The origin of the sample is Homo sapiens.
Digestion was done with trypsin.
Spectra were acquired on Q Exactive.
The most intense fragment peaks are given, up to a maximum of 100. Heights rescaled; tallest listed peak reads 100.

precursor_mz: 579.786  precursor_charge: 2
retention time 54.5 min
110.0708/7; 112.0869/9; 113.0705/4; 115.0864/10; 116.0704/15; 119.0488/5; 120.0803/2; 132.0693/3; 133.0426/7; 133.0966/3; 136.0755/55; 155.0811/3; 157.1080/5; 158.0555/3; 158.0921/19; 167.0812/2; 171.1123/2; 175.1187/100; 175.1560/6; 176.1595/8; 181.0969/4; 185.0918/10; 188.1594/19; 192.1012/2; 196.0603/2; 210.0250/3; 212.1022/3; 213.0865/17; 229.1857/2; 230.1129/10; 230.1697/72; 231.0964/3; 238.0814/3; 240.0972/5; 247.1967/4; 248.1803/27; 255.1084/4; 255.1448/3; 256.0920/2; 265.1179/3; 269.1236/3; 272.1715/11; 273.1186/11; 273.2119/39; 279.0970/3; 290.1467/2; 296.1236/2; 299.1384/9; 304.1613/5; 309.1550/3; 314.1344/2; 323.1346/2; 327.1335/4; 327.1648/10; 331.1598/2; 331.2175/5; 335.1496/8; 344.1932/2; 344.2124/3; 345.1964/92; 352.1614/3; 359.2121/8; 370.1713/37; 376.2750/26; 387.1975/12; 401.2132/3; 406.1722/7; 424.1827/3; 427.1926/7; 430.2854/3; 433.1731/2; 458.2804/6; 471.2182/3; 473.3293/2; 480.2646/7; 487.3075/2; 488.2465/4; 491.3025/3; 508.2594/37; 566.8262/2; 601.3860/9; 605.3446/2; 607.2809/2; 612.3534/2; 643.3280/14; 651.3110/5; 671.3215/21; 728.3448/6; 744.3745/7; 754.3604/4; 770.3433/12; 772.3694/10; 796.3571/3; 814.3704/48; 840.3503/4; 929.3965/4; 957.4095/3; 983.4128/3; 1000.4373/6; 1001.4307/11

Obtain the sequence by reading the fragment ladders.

The neutral mass of the precursor (m/z 579.786, 2+) is 1157.557 Da.

y series, read from the C-terminus, starting from water plus a proton (19.018):
y1 175.1187: +156.1009 = R
y2 290.1467: +115.0280 = D
y3 387.1975: +97.0508 = P
y4 488.2465: +101.0490 = T
y5 651.3110: +163.0645 = Y
y6 814.3704: +163.0594 = Y
Final y -> MH+: 344.19 = a mass that would fit D, after taking off the terminal +229.16

With a proton (1.007) as the starting point, the b ladder from the N-terminus reads:
b1 345.1964: +344.1891 = a mass that would fit D, after taking off the terminal +229.16
b2 508.2594: +163.0630 = Y
b3 671.3215: +163.0621 = Y
b4 772.3694: +101.0479 = T
The last b ion falls 368.18 short of MH+ minus water, which corresponds to an open gap

The steps fix <gap 344.1891>YYTPDR, where a mass stands for residues that they leave open.

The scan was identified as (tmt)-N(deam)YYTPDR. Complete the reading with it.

344.1891 Da is (tmt)-N(deam), whose residues add up to 344.190.
Peptide mass: 1157.556 Da (calculated).

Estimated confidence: 99%
Ions assigned: 175.1187 y1, 290.1467 y2, 387.1975 y3, 488.2465 y4, 651.3110 y5, 814.3704 y6, 345.1964 b1, 508.2594 b2, 671.3215 b3, 772.3694 b4, 157.1080 y1-H2O, 158.0921 y1-NH3, 273.1186 y2-NH3, 370.1713 y3-NH3, 471.2182 y4-NH3, 796.3571 y6-H2O, 754.3604 b4-H2O, 480.2646 a2, 643.3280 a3, 744.3745 a4, 185.0918 internal PD-CO, 213.0865 internal PD, 265.1179 internal YT, 296.1236 internal TPD-H2O, 299.1384 internal YY-CO, 314.1344 internal TPD, 327.1335 internal YY, 112.0869 immonium R-NH3, 136.0755 immonium Y, 230.1697 whole tag